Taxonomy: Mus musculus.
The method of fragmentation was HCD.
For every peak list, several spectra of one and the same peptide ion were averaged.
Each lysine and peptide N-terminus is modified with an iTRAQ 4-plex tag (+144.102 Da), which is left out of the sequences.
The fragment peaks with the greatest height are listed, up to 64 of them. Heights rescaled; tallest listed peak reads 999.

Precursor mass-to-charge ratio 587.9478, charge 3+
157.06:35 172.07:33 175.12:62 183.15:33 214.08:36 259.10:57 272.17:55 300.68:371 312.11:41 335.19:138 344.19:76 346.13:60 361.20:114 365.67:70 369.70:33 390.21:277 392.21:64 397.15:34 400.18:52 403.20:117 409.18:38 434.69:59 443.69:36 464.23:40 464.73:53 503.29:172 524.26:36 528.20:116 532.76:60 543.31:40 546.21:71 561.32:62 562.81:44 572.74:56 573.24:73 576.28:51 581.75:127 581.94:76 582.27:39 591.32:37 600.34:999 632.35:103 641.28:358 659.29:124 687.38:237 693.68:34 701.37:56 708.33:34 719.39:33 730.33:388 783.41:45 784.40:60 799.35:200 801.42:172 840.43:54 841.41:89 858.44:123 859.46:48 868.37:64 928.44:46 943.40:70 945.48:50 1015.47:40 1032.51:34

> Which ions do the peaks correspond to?
y1 +R at 175.12, y3 +SQ at 390.21, y4 +I at 503.29, y5 +P at 600.34, y5++ at 300.68, y6 +S at 687.38, y6++ at 344.19, y7 +N at 801.42, y8 +G at 858.44, y9 +S at 945.48, y10 +S at 1032.51, b1 +S[Phospho] at 312.11, b3 +FS at 546.21, b4 +L at 659.29, b5 +A at 730.33, y6-H2O++ at 335.19, y7-H2O at 783.41, y7-H2O++ at 392.21, y8-H2O at 840.43, y8-NH3 at 841.41, y9-NH3 at 928.44, y9-H2O++ at 464.23, y9-NH3++ at 464.73, y10-NH3 at 1015.47, b2-H3PO4 at 361.20, b3-H2O at 528.20, b4-H3PO4 at 561.32, b4-H2O at 641.28, b5-H3PO4 at 632.35, b6-H3PO4 at 719.39, b6-H2O at 799.35, b8-H2O at 943.40, parent-H2O+++ at 581.94, parent-NH3+++ at 582.27, internal GN at 172.07, internal SGN at 259.10, internal SSGN at 346.13

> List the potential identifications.
1) S[Phospho]FSLASSGNSPISQR, firm, 98%

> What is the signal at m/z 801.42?
m/z: 801.42 | Ion: y7 | Description: the last 7 residues (NSPISQR), charge 1+

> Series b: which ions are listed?
b1, b3, b4 and b5.